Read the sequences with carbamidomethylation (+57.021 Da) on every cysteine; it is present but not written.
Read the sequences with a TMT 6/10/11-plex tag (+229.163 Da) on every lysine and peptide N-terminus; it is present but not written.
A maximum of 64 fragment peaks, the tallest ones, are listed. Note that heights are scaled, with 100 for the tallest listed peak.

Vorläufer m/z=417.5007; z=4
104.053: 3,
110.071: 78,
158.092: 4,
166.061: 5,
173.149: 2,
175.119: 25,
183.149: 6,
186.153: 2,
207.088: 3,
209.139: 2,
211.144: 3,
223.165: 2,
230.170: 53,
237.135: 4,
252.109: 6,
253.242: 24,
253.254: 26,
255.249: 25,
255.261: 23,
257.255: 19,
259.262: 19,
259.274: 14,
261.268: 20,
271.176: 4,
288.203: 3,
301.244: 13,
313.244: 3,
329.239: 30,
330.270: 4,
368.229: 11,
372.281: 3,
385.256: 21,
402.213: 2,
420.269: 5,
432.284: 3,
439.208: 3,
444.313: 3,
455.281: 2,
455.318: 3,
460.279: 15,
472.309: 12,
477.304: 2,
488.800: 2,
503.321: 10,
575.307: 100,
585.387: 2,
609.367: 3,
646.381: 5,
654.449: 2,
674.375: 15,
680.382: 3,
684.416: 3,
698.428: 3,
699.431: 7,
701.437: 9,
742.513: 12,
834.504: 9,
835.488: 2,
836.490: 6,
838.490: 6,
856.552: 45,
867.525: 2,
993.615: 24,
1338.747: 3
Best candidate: VMDVHNKPLR (confidence 99%)
PTMs: only the fixed ones | Formula: C68[13C]8H129N19[15N]2O18S | Precursor mass error: -1.0 ppm | Intensity explained: 66% | Bonds covered: 9 of 9 | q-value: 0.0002 | Order not fixed by the main ion series: none
Interpreted peaks:
104.053: 3 (immonium M),
110.071: 78 (immonium H),
158.092: 4 (y(1)-NH3),
166.061: 5 (unknown),
173.149: 2 (unknown),
175.119: 25 (y(1)),
183.149: 6 (internal PL-CO),
186.153: 2 (unknown),
207.088: 3 (unknown),
209.139: 2 (internal VH-CO),
211.144: 3 (internal PL),
223.165: 2 (unknown),
230.170: 53 (tag ion),
237.135: 4 (internal VH),
252.109: 6 (internal HN),
253.242: 24 (unknown),
253.254: 26 (unknown),
255.249: 25 (unknown),
255.261: 23 (unknown),
257.255: 19 (unknown),
259.262: 19 (unknown),
259.274: 14 (unknown),
261.268: 20 (unknown),
271.176: 4 (y(2)-NH3),
288.203: 3 (y(2)),
301.244: 13 (a(1)),
313.244: 3 (unknown),
329.239: 30 (b(1)),
330.270: 4 (unknown),
368.229: 11 (y(3)-NH3),
372.281: 3 (unknown),
385.256: 21 (y(3)),
402.213: 2 (unknown),
420.269: 5 (y(5)-NH3++),
432.284: 3 (a(2)),
439.208: 3 (unknown),
444.313: 3 (internal NK-CO),
455.281: 2 (unknown),
455.318: 3 (internal KP),
460.279: 15 (b(2)),
472.309: 12 (internal NK),
477.304: 2 (unknown),
488.800: 2 (y(6)-NH3++),
503.321: 10 (unknown),
575.307: 100 (b(3)),
585.387: 2 (unknown),
609.367: 3 (internal HNK),
646.381: 5 (a(4)),
654.449: 2 (unknown),
674.375: 15 (b(4)),
680.382: 3 (unknown),
684.416: 3 (unknown),
698.428: 3 (unknown),
699.431: 7 (unknown),
701.437: 9 (unknown),
742.513: 12 (y(4)),
834.504: 9 (unknown),
835.488: 2 (unknown),
836.490: 6 (unknown),
838.490: 6 (unknown),
856.552: 45 (y(5)),
867.525: 2 (unknown),
993.615: 24 (y(6)),
1338.747: 3 (y(9))

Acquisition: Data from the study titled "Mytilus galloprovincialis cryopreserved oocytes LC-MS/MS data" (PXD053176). Species: Mytilus galloprovincialis. The sample: material: oocytes; multiplexed conditions: seawater control, DMSO 1.5 M, ethylene glycol 1.5 M, each cryoprotectant with flash freezing or monitored slow freezing; fraction: 7. Protein cleavage by trypsin. Mass spectrometer used: LTQ Orbitrap Elite.